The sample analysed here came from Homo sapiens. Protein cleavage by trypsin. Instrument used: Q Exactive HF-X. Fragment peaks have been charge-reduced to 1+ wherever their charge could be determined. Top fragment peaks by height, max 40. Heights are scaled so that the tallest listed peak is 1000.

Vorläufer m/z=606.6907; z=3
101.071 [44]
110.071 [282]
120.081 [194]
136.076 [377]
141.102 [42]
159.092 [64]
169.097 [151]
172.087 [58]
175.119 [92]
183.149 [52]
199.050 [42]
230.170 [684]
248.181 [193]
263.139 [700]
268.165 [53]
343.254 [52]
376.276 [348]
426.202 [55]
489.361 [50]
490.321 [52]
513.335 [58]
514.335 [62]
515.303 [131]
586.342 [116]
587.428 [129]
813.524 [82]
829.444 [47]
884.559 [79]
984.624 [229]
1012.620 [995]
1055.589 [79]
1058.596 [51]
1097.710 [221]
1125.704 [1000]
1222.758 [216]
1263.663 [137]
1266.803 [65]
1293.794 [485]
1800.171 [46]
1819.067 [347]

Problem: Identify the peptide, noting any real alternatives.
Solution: (+229.16)-K(+229.16)PEAQLPAVYPF (0.99)

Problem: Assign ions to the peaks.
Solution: 1125.704: b6; 1012.620: b5; 263.139: y2; 230.170: whole tag; 1293.794: b8; 136.076: immonium Y; 984.624: a5; 1097.710: a6; 1222.758: b7; 120.081: immonium F; 169.097: int. PA; 587.428: b1; 813.524: b3; 884.559: b4; 426.202: y3; 268.165: int. PAV; 101.071: immonium Q; 141.102: int. PA-CO

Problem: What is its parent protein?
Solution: Ras GTPase-activating-like protein IQGAP2 (IQGAP2, Q13576), residues 328 to 339.

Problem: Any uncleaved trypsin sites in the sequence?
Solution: None present.

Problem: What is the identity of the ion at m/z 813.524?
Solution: Identity of m/z 813.524: b3 - the first 3 residues (KPE), charge 1+.

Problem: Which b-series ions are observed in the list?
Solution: b1, b3, b4, b5, b6, b7 and b8.